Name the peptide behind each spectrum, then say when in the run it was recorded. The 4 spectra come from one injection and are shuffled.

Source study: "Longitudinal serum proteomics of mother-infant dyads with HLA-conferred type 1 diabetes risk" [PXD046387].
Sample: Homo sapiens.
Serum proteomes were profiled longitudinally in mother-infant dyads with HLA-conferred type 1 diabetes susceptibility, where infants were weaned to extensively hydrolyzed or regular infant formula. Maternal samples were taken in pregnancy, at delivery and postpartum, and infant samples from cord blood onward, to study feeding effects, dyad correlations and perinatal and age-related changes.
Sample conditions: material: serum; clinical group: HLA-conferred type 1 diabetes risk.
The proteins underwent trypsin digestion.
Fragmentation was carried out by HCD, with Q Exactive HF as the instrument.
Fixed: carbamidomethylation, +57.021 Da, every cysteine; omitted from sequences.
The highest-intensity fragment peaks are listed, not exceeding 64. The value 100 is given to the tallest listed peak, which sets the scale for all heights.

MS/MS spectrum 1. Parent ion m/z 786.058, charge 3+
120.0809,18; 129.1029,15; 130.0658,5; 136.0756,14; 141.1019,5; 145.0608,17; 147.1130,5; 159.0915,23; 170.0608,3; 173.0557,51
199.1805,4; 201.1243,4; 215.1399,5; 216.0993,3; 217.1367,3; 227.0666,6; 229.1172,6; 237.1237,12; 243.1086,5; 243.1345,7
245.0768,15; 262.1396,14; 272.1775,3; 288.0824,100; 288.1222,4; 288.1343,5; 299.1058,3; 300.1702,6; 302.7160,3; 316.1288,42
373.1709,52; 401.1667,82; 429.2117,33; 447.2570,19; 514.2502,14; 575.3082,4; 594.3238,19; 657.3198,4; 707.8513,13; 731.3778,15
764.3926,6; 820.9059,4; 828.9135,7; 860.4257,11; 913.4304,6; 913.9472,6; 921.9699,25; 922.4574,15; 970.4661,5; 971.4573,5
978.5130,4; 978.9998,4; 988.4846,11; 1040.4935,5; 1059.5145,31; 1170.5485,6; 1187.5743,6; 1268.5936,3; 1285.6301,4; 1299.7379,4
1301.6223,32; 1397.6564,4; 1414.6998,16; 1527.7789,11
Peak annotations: {"y1 +K": 147.1130, "y2 +D": 262.1396, "y4 +GK": 447.2570, "y5 +F": 594.3238, "y6 +H": 731.3778, "y7 +E": 860.4257, "y8 +Q": 988.4846, "y9 +A": 1059.5145, "y10 +Q": 1187.5743, "y11 +N": 1301.6223, "y12 +L": 1414.6998, "y12²⁺": 707.8513, "y13 +L": 1527.7789, "y13²⁺": 764.3926, "y14²⁺ +E": 828.9135, "y15²⁺ +W": 921.9699, "y16²⁺ +I": 978.5130, "b1 +(+43.01)-E": 173.0557, "b2 +D": 288.0824, "b3 +L": 401.1667, "b4 +I": 514.2502, "y1-H2O": 129.1029, "y8-H2O": 970.4661, "y8-NH3": 971.4573, "y10-NH3": 1170.5485, "a1": 145.0608, "a3": 373.1709, "internal DL-CO": 201.1243, "internal EL-CO": 215.1399, "internal DL": 229.1172, "internal NQ": 243.1086, "internal EL": 243.1345, "internal IW-CO": 272.1775, "internal WE-CO": 288.1343, "internal IW": 300.1702, "internal WE": 316.1288, "internal IWE": 429.2117, "F immonium": 120.0809, "W immonium": 159.0915}
Candidate peptides:
  (+43.01)-EDLIWELLNQAQEHFGKDK - strong
Retention time: 41.0 min

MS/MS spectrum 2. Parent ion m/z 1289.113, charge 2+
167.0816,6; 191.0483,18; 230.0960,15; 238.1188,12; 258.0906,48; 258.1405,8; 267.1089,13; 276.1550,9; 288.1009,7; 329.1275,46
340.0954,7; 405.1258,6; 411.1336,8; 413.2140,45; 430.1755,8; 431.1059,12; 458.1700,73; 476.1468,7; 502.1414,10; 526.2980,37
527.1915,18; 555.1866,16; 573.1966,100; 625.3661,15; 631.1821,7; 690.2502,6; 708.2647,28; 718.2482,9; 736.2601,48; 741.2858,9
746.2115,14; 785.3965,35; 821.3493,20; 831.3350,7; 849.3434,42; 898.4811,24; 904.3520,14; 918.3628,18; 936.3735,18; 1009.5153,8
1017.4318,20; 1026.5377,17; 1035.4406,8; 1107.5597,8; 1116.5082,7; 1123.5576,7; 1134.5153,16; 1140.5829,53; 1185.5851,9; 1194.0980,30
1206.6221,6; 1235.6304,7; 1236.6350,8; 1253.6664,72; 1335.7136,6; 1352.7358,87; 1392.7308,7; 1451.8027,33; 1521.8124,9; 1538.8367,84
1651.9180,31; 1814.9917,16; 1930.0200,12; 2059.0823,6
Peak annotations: {"y2 +EK": 276.1550, "y3 +H": 413.2140, "y4 +L": 526.2980, "y5 +V": 625.3661, "y6 +C": 785.3965, "y7 +L": 898.4811, "y8 +Q": 1026.5377, "y9 +N": 1140.5829, "y10 +L": 1253.6664, "y11 +V": 1352.7358, "y12 +V": 1451.8027, "y13 +S": 1538.8367, "y14 +L": 1651.9180, "y15 +Y": 1814.9917, "y16 +D": 1930.0200, "y20²⁺": 1194.0980, "b1 +(+43.01)-M(+15.99)": 191.0483, "b2 +P": 288.1009, "y8-NH3": 1009.5153, "y9-NH3": 1123.5576, "y10-NH3": 1236.6350, "y11-NH3": 1335.7136, "y13-NH3": 1521.8124, "y20-NH3²⁺": 1185.5851, "internal PC-CO": 230.0960, "internal PC": 258.0906, "internal HE": 267.1089, "internal PCA": 329.1275, "internal PCAE": 458.1700, "internal CAED": 476.1468, "internal PCAED": 573.1966, "internal PCAEDY": 736.2601}
Candidate peptides:
  (+43.01)-M(+15.99)PCAEDYLSVVLNQLCVLHEK - strong
Retention time: 41.0 min

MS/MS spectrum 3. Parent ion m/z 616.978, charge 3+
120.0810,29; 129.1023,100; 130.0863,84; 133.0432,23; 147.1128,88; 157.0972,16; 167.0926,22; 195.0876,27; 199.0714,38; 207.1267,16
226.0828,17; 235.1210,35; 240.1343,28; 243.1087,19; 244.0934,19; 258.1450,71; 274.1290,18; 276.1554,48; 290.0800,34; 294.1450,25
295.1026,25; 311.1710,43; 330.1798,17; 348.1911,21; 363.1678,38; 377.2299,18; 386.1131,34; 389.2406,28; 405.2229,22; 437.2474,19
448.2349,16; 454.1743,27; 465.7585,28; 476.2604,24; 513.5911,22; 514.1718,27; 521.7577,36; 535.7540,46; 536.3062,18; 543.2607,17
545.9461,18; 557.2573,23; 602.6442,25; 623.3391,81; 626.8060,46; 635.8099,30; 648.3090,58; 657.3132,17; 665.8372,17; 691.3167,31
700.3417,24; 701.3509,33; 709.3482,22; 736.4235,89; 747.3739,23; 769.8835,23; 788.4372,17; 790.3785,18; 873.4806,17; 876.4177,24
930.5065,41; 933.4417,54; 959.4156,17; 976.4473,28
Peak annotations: {"y1 +K": 147.1128, "y2 +E": 276.1554, "y3 +L": 389.2406, "y4 +F": 536.3062, "y5 +S": 623.3391, "y6 +L": 736.4235, "y7 +H": 873.4806, "y7²⁺": 437.2474, "y8 +G": 930.5065, "y8²⁺": 465.7585, "y12²⁺": 665.8372, "y13²⁺ +A": 701.3509, "y14²⁺ +H": 769.8835, "y14³⁺": 513.5911, "y15³⁺ +P": 545.9461, "b1 +(+43.01)-L": 157.0972, "b3 +GP": 311.1710, "b4 +H": 448.2349, "b7 +AGD": 691.3167, "b8 +V": 790.3785, "b10 +EG": 976.4473, "b11²⁺ +H": 557.2573, "b13²⁺ +LS": 657.3132, "y1-NH3": 130.0863, "y2-H2O": 258.1450, "y9-NH3²⁺": 521.7577, "b13-H2O²⁺": 648.3090, "a1": 129.1023, "internal GH-CO": 167.0926, "internal GH": 195.0876, "internal PH": 235.1210, "internal AGD": 244.0934, "internal LSF-H2O": 330.1798, "internal LSF": 348.1911, "F immonium": 120.0810}
Candidate peptides:
  (+43.01)-LGPHAGDVEGHLSFLEK - strong
Retention time: 29.6 min

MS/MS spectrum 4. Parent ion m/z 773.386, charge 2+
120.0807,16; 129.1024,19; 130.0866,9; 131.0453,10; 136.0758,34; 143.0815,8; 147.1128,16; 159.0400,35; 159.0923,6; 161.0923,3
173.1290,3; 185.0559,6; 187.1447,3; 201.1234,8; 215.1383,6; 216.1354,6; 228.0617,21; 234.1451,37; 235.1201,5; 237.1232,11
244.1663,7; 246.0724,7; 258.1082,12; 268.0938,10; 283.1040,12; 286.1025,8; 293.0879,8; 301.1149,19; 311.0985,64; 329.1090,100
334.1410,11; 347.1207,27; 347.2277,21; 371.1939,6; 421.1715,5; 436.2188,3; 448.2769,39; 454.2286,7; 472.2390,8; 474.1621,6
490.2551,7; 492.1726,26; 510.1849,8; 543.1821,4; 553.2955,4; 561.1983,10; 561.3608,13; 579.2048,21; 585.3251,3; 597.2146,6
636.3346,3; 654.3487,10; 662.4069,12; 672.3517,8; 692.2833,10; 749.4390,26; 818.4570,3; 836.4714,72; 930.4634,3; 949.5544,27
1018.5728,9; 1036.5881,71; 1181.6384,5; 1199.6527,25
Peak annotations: {"y1 +K": 147.1128, "y2 +S": 234.1451, "y3 +L": 347.2277, "y4 +T": 448.2769, "y5 +L": 561.3608, "y6 +T": 662.4069, "y7 +S": 749.4390, "y8 +S": 836.4714, "y9 +L": 949.5544, "y10 +S": 1036.5881, "y11 +Y": 1199.6527, "b1 +(+43.01)-D": 159.0400, "b2 +S": 246.0724, "b3 +T": 347.1207, "b4 +Y": 510.1849, "b5 +S": 597.2146, "y1-H2O": 129.1024, "y1-NH3": 130.0866, "y2-H2O": 216.1354, "y8-H2O": 818.4570, "y10-H2O": 1018.5728, "y11-H2O": 1181.6384, "b2-H2O": 228.0617, "b3-H2O": 329.1090, "b4-H2O": 492.1726, "b5-H2O": 579.2048, "b6-H2O": 692.2833, "a1": 131.0453, "internal SL-CO": 173.1290, "internal TL-CO": 187.1447, "internal SL": 201.1234, "internal TL": 215.1383, "Y immonium": 136.0758}
Candidate peptides:
  (+43.01)-DSTYSLSSTLTLSK - strong
Retention time: 31.8 min